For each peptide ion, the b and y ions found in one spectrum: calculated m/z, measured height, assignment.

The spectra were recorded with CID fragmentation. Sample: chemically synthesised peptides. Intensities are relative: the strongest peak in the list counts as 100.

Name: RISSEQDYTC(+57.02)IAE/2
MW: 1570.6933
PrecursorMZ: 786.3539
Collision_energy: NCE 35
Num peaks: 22
270.192 1 b2
332.182 2 y3
357.224 2 b3
490.228 2 b8++
492.212 8 y4
540.751 3 b9++
573.299 5 b5
593.260 10 y5
620.767 18 b10++
677.309 49 b11++
701.358 6 b6
712.827 100 b12++
756.323 7 y6
816.385 5 b7
871.350 2 y7
979.448 16 b8
999.409 2 y8
1080.496 16 b9
1215.483 2 y10
1240.526 9 b10
1353.610 17 b11
1424.647 1 b12

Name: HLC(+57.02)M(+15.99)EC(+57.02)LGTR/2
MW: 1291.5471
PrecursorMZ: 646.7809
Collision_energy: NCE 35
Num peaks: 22
251.150 44 b2
276.167 6 y2
333.188 14 y3
368.176 2 y6++
411.181 6 b3
424.148 2 b6++
446.272 10 y4
480.690 4 b7++
521.709 8 y8++
558.216 4 b4
559.725 4 b9++
578.251 14 y9++
606.303 28 y5
687.259 10 b5
735.345 8 y6
847.290 4 b6
882.381 16 y7
960.374 14 b7
1017.395 4 b8
1042.411 100 y8
1118.443 6 b9
1155.495 20 y9

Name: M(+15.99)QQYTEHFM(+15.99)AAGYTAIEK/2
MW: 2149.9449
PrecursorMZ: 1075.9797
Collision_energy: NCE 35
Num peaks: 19
460.277 40 y4
561.324 40 y5
781.409 100 y7
797.313 20 b6
852.446 60 y8
923.483 60 y9
934.372 60 b7
938.433 40 y16++
1002.927 20 b17++
1217.587 80 y11
1228.476 40 b9
1299.513 40 b10
1354.646 100 y12
1370.550 60 b11
1483.689 20 y13
1584.736 40 y14
1590.635 40 b13
1762.720 20 b15
1875.858 20 y16

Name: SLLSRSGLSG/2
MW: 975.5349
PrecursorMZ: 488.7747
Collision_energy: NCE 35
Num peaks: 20
163.071 20 y2
201.123 45 b2
276.155 3 y3
279.174 4 b5++
314.207 17 b3
333.177 3 y4
351.201 4 b7++
388.717 74 y8++
401.239 6 b4
407.743 9 b8++
420.209 12 y5
445.259 6 y9++
451.259 34 b9++
557.341 17 b5
576.310 14 y6
644.373 6 b6
663.342 64 y7
701.394 9 b7
776.426 100 y8
814.478 57 b8

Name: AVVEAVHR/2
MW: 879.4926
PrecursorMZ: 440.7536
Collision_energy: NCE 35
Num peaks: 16
171.113 16 b2
175.119 6 y1
241.645 1 y4++
270.181 8 b3
306.167 2 y5++
312.178 13 y2
355.701 100 y6++
399.224 6 b4
405.235 9 y7++
411.246 16 y3
470.261 7 b5
482.283 35 y4
569.329 4 b6
611.326 46 y5
706.388 9 b7
710.394 52 y6

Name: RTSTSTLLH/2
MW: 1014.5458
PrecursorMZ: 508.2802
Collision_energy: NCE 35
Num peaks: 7
156.077 28 y1
269.161 10 y2
382.245 2 y3
634.315 5 b6
747.400 27 b7
859.452 2 y8
860.484 100 b8